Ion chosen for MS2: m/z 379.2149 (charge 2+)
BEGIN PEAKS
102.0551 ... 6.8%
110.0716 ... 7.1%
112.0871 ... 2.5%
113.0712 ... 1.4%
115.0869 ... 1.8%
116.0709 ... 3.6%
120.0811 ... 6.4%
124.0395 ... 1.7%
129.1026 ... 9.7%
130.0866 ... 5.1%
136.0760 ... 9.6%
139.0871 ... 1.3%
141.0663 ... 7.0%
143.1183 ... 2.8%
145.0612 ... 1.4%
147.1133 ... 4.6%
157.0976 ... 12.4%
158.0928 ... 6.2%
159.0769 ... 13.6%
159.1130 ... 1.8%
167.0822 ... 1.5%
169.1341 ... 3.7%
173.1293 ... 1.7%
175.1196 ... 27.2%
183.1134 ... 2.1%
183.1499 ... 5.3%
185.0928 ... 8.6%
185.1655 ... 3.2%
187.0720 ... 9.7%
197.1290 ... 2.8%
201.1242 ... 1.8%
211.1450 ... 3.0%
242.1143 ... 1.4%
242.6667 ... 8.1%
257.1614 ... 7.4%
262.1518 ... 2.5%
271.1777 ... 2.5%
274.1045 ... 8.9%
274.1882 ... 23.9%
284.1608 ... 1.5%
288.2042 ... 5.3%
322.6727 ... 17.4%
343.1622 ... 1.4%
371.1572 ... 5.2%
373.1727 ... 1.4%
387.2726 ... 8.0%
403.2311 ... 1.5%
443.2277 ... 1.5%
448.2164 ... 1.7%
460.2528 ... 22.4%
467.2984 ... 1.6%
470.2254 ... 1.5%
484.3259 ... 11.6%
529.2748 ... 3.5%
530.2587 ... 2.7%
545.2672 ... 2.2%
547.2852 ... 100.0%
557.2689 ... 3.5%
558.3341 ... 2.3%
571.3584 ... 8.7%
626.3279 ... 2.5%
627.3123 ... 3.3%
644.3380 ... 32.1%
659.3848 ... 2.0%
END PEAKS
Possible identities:
1. LPSGEVR 90%
PTMs: none; Elemental formula: C32H56N10O11; Monoisotopic mass: 756.4130 Da; Precursor error: +3.0 ppm; Neutral mass: 756.415 Da; Order not shown by the fragments: none
Annotated peaks: 102.0551 -> Imm-E | 112.0871 -> Imm-R-NH3 | 145.0612 -> SG internal | 157.0976 -> PS-CO internal | 158.0928 -> y1-NH3 | 167.0822 -> PS-H2O internal | 175.1196 -> y1 | 183.1499 -> a2 | 185.0928 -> PS internal | 211.1450 -> b2 | 242.1143 -> PSG internal | 257.1614 -> y2-NH3 | 274.1882 -> y2 | 322.6727 -> y6(2+) | 373.1727 -> SGEV internal | 403.2311 -> y3 | 443.2277 -> y4-NH3 | 460.2528 -> y4 | 529.2748 -> y5-H2O | 530.2587 -> y5-NH3 | 547.2852 -> y5 | 626.3279 -> y6-H2O | 627.3123 -> y6-NH3 | 644.3380 -> y6
Probable co-eluting peptide: GESPVIR (2+), giving 187.0720 -> b2 | 274.1045 -> b3 | 288.2042 -> y2 | 371.1572 -> b4 | 387.2726 -> y3 | 470.2254 -> b5 | 484.3259 -> y4 | 571.3584 -> y5

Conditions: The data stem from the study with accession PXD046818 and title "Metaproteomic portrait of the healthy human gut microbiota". Experimental condition: organism: human gut metagenome; material: feces; clinical group: healthy. Digestion was done with trypsin. Instrument: orbitrap; fragmentation: HCD.